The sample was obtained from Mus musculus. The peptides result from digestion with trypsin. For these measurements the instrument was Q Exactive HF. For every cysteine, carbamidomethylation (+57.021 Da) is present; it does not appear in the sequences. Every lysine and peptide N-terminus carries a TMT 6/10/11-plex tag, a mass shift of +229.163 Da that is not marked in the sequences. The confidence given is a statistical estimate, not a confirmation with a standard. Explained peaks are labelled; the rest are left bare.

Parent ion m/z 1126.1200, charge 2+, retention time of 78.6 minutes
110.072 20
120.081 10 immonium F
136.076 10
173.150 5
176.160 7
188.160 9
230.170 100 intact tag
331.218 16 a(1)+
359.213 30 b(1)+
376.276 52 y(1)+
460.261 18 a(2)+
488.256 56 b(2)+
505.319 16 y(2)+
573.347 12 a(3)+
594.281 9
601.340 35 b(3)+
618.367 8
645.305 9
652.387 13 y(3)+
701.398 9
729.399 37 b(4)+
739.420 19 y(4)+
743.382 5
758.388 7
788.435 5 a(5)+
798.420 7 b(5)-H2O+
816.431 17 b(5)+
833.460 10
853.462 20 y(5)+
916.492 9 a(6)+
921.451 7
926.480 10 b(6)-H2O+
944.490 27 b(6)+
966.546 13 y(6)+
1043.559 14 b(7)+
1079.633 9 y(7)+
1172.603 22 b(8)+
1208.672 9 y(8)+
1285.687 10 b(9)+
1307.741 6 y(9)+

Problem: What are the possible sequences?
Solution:
  EELQSQVELLNSFEK	0.99

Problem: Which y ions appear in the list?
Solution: y1, y2, y3, y4, y5, y6, y7, y8 and y9.

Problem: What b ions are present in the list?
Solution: b1, b2, b3, b4, b5, b6, b7, b8 and b9.

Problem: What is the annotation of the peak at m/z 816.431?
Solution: At m/z 816.431: b(5)+, corresponding to the first 5 residues (EELQS), charge 1+.

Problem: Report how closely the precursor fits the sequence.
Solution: Since the calculated m/z is 1126.1147, the error works out to +4.7 ppm.